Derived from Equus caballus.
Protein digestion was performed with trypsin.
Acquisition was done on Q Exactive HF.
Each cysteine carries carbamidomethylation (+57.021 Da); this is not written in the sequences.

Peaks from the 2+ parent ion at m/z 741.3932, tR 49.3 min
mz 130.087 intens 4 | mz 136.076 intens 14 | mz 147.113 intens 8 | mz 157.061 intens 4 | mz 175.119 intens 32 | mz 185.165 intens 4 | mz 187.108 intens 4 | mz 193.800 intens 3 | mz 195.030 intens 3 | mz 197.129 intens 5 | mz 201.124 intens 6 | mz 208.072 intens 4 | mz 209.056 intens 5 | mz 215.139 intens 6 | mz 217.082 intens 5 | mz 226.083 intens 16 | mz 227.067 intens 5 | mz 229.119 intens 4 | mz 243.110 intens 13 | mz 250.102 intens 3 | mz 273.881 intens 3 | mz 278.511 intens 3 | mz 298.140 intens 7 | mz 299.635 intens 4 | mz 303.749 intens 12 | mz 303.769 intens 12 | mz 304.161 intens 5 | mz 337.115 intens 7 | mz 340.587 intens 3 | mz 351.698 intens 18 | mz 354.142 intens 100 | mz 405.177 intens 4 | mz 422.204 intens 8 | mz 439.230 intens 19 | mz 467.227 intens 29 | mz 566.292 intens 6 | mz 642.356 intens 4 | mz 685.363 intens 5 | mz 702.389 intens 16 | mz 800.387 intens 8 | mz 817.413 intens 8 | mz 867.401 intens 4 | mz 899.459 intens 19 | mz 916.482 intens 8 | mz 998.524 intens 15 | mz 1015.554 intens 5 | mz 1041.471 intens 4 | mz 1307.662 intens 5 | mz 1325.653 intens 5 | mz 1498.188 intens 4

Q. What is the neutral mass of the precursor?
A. That works out to 1480.772 Da: (m/z − 1.00728) × 2.

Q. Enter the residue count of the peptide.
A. It has 12 residues.

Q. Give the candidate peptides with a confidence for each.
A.
1. (-17.03)-QNQIVVDELRER (0.99)

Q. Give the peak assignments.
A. {"y(1)+": 175.119, "b(2)-H2O+": 208.072, "b(2)-NH3+": 209.056, "b(2)+": 226.083, "NQ internal": 243.110, "y(2)+": 304.161, "b(3)-NH3+": 337.115, "b(3)+": 354.142, "a(4)+": 439.230, "b(4)+": 467.227, "b(5)+": 566.292, "y(5)-NH3+": 685.363, "y(5)+": 702.389, "y(6)-NH3+": 800.387, "y(6)+": 817.413, "y(7)-NH3+": 899.459, "y(7)+": 916.482, "y(8)-NH3+": 998.524, "y(8)+": 1015.554, "b(11)+": 1307.662}

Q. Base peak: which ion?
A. The peak at m/z 354.142 belongs to b(3)+, i.e. the first 3 residues (QNQ), charge 1+.

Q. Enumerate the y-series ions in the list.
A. y1, y2, y5, y6, y7 and y8.